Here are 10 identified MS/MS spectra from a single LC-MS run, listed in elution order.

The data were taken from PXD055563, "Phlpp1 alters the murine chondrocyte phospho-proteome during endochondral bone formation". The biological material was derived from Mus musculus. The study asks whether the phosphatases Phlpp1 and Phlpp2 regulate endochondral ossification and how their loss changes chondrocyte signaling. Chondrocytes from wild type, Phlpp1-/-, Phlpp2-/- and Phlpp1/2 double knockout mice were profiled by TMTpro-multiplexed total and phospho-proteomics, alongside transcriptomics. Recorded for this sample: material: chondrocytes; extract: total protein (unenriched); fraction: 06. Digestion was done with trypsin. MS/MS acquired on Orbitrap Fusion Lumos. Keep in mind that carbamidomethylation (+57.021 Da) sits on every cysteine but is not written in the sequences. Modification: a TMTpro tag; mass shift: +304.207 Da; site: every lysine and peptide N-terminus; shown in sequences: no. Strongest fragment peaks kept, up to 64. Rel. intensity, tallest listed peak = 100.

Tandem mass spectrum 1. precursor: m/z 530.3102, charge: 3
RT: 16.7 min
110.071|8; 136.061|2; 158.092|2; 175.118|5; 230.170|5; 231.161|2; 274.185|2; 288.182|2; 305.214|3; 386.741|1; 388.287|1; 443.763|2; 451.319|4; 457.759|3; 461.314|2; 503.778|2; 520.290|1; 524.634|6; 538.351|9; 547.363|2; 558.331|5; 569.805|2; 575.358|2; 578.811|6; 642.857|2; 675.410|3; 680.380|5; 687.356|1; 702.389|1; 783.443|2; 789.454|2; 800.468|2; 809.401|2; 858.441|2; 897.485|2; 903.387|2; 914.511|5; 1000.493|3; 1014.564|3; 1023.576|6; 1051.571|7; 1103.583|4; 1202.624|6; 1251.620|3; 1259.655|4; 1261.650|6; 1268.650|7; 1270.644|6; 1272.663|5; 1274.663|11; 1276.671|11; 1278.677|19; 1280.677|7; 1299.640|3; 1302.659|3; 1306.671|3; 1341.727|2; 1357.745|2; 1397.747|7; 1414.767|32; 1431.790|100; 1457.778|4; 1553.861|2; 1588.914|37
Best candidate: RNPQNHSK, probability 99%
Molecular formula: C55[13C]14H115N19[15N]4O19 | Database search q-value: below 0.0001
Peak annotations:
mz,ion
451.319,y1
538.351,y2
675.410,y3
789.454,y4
1014.564,y6
461.314,b1
231.161,b1^2+
575.358,b2
288.182,b2^2+
800.468,b4
914.511,b5
457.759,b5^2+
1051.571,b6
569.805,b7^2+
558.331,b2-17
783.443,b4-17
897.485,b5-17
547.363,a2
1023.576,a6
524.634,precursor-17^3+
1588.914,precursor
110.071,immonium H
305.214,cleaved tag

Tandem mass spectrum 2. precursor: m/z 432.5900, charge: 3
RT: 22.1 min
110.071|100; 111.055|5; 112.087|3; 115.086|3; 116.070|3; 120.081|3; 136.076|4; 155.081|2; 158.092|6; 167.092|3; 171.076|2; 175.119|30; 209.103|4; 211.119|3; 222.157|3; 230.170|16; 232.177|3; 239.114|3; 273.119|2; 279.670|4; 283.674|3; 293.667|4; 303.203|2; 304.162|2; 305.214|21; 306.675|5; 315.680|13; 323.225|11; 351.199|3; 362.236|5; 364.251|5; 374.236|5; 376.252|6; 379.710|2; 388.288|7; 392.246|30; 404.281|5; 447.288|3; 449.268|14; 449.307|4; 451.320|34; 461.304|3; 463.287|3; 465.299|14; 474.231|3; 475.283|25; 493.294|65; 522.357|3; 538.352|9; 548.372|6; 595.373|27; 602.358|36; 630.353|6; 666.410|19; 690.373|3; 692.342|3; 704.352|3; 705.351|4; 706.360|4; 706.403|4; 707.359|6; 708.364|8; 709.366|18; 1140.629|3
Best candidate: STHAGSK, probability 99%
Molecular formula: C43[13C]14H96N12[15N]4O17 | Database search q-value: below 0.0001
Peak annotations:
mz,ion
451.320,y1
538.352,y2
595.373,y3
666.410,y4
392.246,b1
493.294,b2
630.353,b3
315.680,b3^2+
351.199,b4^2+
379.710,b5^2+
475.283,b2-18
306.675,b3-18^2+
364.251,a1
465.299,a2
602.358,a3
209.103,internal-HA
211.119,internal-TH-28
239.114,internal-TH
110.071,immonium H
305.214,cleaved tag

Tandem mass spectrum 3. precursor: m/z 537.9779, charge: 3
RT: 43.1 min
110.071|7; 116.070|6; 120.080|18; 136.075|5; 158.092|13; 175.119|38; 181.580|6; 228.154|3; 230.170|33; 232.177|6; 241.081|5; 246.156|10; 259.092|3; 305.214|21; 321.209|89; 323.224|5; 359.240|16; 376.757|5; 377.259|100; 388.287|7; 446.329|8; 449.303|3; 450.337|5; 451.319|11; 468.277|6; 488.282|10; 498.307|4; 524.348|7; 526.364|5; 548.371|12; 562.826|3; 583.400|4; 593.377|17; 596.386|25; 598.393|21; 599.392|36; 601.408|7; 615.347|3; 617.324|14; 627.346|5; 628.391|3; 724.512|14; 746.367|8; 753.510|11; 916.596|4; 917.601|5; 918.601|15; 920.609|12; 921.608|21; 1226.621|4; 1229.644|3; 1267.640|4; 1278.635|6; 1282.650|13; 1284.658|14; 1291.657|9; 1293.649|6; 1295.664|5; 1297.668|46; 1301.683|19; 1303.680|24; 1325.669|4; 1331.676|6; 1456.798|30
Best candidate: KEEEELAR, probability 90%
Molecular formula: C57[13C]14H120N14[15N]4O23 | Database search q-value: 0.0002
Peak annotations:
mz,ion
175.119,y1
246.156,y2
359.240,y3
488.282,y4
617.324,y5
746.367,y6
498.307,b3^2+
562.826,b4^2+
627.346,b5^2+
158.092,y1-17
305.214,cleaved tag

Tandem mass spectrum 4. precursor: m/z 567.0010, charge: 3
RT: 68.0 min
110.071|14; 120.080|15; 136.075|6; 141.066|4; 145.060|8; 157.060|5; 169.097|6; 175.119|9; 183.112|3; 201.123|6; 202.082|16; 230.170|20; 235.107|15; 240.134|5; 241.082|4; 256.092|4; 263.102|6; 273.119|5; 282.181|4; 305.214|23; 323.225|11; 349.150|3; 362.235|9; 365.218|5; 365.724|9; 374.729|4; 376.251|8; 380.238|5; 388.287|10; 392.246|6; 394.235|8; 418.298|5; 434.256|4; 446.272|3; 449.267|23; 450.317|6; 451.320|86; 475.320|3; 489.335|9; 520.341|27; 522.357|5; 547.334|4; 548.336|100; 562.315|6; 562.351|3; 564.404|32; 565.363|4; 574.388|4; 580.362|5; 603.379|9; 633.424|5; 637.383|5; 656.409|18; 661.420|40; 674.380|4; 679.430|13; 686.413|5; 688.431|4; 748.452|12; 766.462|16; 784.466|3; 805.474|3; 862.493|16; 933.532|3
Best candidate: SGVISGGASDLK, probability 99%
Molecular formula: C61[13C]14H129N15[15N]4O24 | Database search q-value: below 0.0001
Peak annotations:
mz,ion
451.320,y1
564.404,y2
679.430,y3
766.462,y4
392.246,b1
449.267,b2
548.336,b3
661.420,b4
748.452,b5
805.474,b6
862.493,b7
933.532,b8
374.729,y4-18^2+
520.341,a3
633.424,a4
145.060,internal-SG
183.112,internal-IS-18
201.123,internal-IS
202.082,internal-SGG
273.119,internal-SGGA
305.214,cleaved tag

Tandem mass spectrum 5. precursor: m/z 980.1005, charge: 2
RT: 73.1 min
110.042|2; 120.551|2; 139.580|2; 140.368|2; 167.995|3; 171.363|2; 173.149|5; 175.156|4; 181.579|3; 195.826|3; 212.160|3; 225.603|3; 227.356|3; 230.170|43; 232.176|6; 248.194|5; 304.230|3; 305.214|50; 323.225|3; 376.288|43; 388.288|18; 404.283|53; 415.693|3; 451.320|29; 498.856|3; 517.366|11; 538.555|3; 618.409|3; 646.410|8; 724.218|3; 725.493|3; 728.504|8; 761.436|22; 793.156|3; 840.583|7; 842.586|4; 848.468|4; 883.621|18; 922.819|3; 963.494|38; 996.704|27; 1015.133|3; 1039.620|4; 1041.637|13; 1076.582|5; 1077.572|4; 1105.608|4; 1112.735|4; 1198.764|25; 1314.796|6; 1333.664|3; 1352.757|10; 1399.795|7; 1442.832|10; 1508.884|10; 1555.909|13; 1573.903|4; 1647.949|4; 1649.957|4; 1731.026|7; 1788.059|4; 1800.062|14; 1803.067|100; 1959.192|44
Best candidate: VLEDSDLKK, probability 99%
Molecular formula: C69[13C]21H154N14[15N]6O26 | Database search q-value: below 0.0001
Peak annotations:
mz,ion
451.320,y1
883.621,y2
996.704,y3
1198.764,y5
1442.832,y7
1555.909,y8
404.283,b1
517.366,b2
646.410,b3
761.436,b4
848.468,b5
963.494,b6
1076.582,b7
1508.884,b8
376.288,a1
618.409,a3
1959.192,precursor
305.214,cleaved tag

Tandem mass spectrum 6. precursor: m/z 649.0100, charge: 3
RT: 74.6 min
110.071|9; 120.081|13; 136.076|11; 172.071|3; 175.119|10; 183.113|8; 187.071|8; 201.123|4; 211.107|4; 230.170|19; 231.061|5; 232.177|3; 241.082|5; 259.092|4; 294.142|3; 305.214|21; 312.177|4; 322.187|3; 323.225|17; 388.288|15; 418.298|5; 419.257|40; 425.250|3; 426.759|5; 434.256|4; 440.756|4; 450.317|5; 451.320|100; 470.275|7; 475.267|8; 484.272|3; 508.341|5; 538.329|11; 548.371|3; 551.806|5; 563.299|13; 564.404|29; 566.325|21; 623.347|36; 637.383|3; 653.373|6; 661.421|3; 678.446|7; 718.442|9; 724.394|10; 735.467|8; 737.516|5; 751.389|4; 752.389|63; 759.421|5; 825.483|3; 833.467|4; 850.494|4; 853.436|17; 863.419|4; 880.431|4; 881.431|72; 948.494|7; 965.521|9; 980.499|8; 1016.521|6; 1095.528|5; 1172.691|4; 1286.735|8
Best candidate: NFGEEVDDGNLK, probability 99%
Molecular formula: C72[13C]14H135N17[15N]4O29 | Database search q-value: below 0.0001
Peak annotations:
mz,ion
451.320,y1
564.404,y2
678.446,y3
735.467,y4
850.494,y5
965.521,y6
419.257,b1
566.325,b2
623.347,b3
752.389,b4
881.431,b5
980.499,b6
1095.528,b7
661.421,y3-17
718.442,y4-17
833.467,y5-17
948.494,y6-17
863.419,b5-18
538.329,a2
724.394,a4
853.436,a5
172.071,internal-GN
187.071,internal-GE
231.061,internal-DD
241.082,internal-EE-18
259.092,internal-EE
120.081,immonium F
305.214,cleaved tag

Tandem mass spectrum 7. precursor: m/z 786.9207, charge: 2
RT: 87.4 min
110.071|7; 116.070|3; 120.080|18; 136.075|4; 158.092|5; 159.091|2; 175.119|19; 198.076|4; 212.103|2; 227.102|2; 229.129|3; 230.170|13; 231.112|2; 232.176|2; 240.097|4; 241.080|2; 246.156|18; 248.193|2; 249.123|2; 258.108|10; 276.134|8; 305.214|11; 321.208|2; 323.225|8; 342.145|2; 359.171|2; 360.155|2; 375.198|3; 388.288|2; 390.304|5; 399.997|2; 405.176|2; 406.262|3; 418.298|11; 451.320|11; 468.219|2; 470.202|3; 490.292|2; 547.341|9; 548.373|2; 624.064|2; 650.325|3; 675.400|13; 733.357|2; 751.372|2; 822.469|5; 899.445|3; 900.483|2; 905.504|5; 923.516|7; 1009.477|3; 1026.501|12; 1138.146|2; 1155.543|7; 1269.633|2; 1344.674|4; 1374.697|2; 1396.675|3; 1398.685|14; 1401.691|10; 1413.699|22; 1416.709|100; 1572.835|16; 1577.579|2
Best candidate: LEQFTFQEAR, probability 99%
Molecular formula: C65[13C]7H110N16[15N]2O21 | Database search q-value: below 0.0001
Peak annotations:
mz,ion
175.119,y1
246.156,y2
375.198,y3
650.325,y5
751.372,y6
1026.501,y8
1155.543,y9
418.298,b1
547.341,b2
675.400,b3
822.469,b4
923.516,b5
158.092,y1-17
229.129,y2-17
733.357,y6-18
1009.477,y8-17
905.504,b5-18
390.304,a1
1572.835,precursor
405.176,internal-EQF
120.080,immonium F
305.214,cleaved tag

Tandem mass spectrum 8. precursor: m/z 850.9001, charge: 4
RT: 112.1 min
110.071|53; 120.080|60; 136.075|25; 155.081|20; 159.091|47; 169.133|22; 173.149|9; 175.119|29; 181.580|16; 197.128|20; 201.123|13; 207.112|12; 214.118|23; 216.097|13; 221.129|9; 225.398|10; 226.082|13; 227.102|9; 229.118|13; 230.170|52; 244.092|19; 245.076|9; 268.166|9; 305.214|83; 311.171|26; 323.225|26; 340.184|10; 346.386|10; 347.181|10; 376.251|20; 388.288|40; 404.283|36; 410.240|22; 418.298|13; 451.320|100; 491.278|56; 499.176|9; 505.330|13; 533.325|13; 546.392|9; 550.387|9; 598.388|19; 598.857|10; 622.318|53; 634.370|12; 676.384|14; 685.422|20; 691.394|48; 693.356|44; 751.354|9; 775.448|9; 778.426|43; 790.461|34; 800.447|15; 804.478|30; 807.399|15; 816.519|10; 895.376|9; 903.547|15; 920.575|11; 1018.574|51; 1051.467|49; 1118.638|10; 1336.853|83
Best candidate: ADMANEDLLSDGTNENESGFWDSFK, probability 90%
Molecular formula: C134[13C]14H220N32[15N]4O53S | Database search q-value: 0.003
Peak annotations:
mz,ion
451.320,y1
598.388,y2
685.422,y3
800.447,y4
376.251,b1
491.278,b2
622.318,b3
693.356,b4
807.399,b5
1051.467,b7
120.080,immonium F
159.091,immonium W
305.214,cleaved tag

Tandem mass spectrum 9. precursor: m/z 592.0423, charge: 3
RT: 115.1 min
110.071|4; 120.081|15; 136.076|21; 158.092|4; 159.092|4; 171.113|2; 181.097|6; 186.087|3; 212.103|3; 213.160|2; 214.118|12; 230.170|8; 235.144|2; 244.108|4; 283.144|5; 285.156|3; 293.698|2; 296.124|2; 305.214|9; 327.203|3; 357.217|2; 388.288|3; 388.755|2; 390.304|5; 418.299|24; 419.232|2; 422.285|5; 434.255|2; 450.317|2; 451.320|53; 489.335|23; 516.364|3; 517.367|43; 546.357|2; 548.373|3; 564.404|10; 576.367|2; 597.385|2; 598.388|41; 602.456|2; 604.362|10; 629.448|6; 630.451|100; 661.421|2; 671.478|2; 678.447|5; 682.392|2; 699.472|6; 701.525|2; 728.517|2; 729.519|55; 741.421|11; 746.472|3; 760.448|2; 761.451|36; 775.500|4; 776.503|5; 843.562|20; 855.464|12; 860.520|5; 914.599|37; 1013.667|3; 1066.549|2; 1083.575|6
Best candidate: LVLVNAVYFK, probability 99%
Molecular formula: C74[13C]14H142N14[15N]4O19 | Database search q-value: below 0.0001
Peak annotations:
mz,ion
451.320,y1
598.388,y2
761.451,y3
860.520,y4
418.299,b1
517.367,b2
630.451,b3
729.519,b4
843.562,b5
914.599,b6
1013.667,b7
390.304,a1
602.456,a3
701.525,a4
158.092,internal-NA-28
171.113,internal-AV
186.087,internal-NA
213.160,internal-VL
214.118,internal-VN
285.156,internal-VNA
327.203,internal-LVN
120.081,immonium F
136.076,immonium Y
305.214,cleaved tag

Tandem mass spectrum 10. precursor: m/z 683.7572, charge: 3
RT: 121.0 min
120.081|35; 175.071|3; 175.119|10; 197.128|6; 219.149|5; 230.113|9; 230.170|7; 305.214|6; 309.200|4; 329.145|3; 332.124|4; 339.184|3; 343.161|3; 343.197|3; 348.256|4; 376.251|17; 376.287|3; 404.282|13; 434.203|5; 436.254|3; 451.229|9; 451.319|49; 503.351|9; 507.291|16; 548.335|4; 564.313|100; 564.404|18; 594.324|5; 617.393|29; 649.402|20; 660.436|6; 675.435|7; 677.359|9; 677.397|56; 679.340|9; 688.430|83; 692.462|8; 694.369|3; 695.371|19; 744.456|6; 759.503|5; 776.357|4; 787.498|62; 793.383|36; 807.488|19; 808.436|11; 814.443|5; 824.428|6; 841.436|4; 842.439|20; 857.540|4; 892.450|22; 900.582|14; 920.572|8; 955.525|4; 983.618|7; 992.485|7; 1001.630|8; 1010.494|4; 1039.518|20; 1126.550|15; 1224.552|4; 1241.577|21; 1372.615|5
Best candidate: VVNAVLTQIDQIK, probability 99%
Molecular formula: C80[13C]14H163N19[15N]4O26 | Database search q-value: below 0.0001
Peak annotations:
mz,ion
451.319,y1
564.404,y2
692.462,y3
807.488,y4
920.572,y5
404.282,b1
503.351,b2
617.393,b3
688.430,b4
787.498,b5
900.582,b6
1001.630,b7
675.435,y3-17
983.618,b7-18
376.287,a1
660.436,a4
759.503,a5
343.197,internal-LTQ
305.214,cleaved tag